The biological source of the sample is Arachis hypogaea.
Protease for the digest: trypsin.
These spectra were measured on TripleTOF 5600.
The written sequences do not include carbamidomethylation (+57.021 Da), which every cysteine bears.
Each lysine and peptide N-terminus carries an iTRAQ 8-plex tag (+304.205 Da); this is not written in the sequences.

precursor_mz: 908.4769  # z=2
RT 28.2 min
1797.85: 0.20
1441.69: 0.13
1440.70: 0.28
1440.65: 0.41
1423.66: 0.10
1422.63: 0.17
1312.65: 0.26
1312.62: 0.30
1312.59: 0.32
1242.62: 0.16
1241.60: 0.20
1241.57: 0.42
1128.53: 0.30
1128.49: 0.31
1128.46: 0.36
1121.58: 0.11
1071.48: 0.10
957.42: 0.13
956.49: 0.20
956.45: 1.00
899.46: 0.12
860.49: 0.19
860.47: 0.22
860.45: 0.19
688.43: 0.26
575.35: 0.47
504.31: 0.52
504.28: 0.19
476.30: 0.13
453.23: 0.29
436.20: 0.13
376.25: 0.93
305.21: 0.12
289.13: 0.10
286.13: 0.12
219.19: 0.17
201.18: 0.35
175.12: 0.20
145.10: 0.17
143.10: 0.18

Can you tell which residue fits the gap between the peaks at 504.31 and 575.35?
They sit 71.04 apart, and that matches alanine (A) (residue mass 71.04).

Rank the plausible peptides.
{"AQALGDSSSLEFMR": "confident, 99%"}

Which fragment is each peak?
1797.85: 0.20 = ?
1441.69: 0.13 = ?
1440.70: 0.28 = y(13)
1440.65: 0.41 = ?
1423.66: 0.10 = y(13)-NH3
1422.63: 0.17 = ?
1312.65: 0.26 = ?
1312.62: 0.30 = y(12)
1312.59: 0.32 = ?
1242.62: 0.16 = ?
1241.60: 0.20 = ?
1241.57: 0.42 = y(11)
1128.53: 0.30 = ?
1128.49: 0.31 = y(10)
1128.46: 0.36 = ?
1121.58: 0.11 = b(9)
1071.48: 0.10 = y(9)
957.42: 0.13 = ?
956.49: 0.20 = ?
956.45: 1.00 = y(8)
899.46: 0.12 = parent-H2O^2+
860.49: 0.19 = b(6)
860.47: 0.22 = ?
860.45: 0.19 = ?
688.43: 0.26 = b(4)
575.35: 0.47 = b(3)
504.31: 0.52 = b(2)
504.28: 0.19 = ?
476.30: 0.13 = ?
453.23: 0.29 = y(3)
436.20: 0.13 = y(3)-NH3
376.25: 0.93 = b(1)
305.21: 0.12 = ?
289.13: 0.10 = y(2)-NH3
286.13: 0.12 = ?
219.19: 0.17 = ?
201.18: 0.35 = ?
175.12: 0.20 = y(1)
145.10: 0.17 = ?
143.10: 0.18 = ?